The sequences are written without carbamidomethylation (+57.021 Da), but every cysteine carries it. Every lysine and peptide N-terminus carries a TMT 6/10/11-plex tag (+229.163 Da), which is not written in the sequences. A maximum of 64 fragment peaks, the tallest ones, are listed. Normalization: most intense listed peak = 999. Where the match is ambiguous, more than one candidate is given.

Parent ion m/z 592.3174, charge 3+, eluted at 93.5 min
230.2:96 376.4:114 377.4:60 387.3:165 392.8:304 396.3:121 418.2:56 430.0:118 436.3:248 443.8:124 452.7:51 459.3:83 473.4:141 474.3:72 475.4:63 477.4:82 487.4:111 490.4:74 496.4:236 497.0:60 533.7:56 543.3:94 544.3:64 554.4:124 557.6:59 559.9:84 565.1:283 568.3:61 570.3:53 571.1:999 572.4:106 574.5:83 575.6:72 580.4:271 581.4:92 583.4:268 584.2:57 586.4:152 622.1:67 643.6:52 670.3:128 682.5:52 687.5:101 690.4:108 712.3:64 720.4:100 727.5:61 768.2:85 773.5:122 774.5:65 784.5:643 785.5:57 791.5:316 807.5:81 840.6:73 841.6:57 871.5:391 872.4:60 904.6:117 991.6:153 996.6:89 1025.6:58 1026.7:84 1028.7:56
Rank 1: LLSM[+15.9949]TLSPDLHM[+15.9949]R (0.99)
Modified residues: oxidation on M4 and oxidation on M12
Formula: C73[13C]4H132N19[15N]O23S2
Calculated monoisotopic mass: 1773.9320 Da
Precursor mass error: -0.9 ppm
Backbone bonds with an ion: 8 of 12
From protein: Tubulin-specific chaperone D (TBCD, Q9BTW9)
Organism: Homo sapiens
Measured neutral mass: 1773.930 Da
Matched peaks:
| m/z | ion |
|---|---|
| 459.3 | y3 |
| 230.2 | y3++ |
| 572.4 | y4 |
| 687.5 | y5 |
| 784.5 | y6 |
| 392.8 | y6++ |
| 871.5 | y7 |
| 436.3 | y7++ |
| 690.4 | b4 |
| 791.5 | b5 |
| 904.6 | b6 |
| 991.6 | b7 |
| 496.4 | b7++ |
| 727.5 | b11++ |
| 554.4 | y4-H2O |
| 773.5 | b5-H2O |
| 443.8 | b6-H2O++ |
| 487.4 | b7-H2O++ |
| 543.3 | y9++ or b3 |
| 586.4 | parent-H2O+++ |
| 774.5 | b5-H2O 13C |
| 785.5 | y6 13C |
| 872.4 | y7 13C |

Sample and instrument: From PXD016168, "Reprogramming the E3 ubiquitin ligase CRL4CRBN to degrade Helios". Sample source (organism): Homo sapiens. Urea lysis, reduction/alkylation, methanol/chloroform precipitation, LysC/trypsin digestion, TMT 11-plex labelling, high-pH reversed-phase fractionation into 24 pooled fractions; nanoLC 190 min gradient on Orbitrap Fusion Lumos. Experimental condition: run type: fraction series; strain: Jurkat; material: cells; health: T-cell acute lymphoblastic leukemia cell line; time: 4 hours; tmt channels: vehicle (DMSO) x3, ALV1 1 µM, ALV2 1 µM; fraction: 21. Protease: trypsin. Acquisition: CID on Orbitrap Fusion Lumos. Fragments were measured at unit resolution, so match them within 0.5 m/z.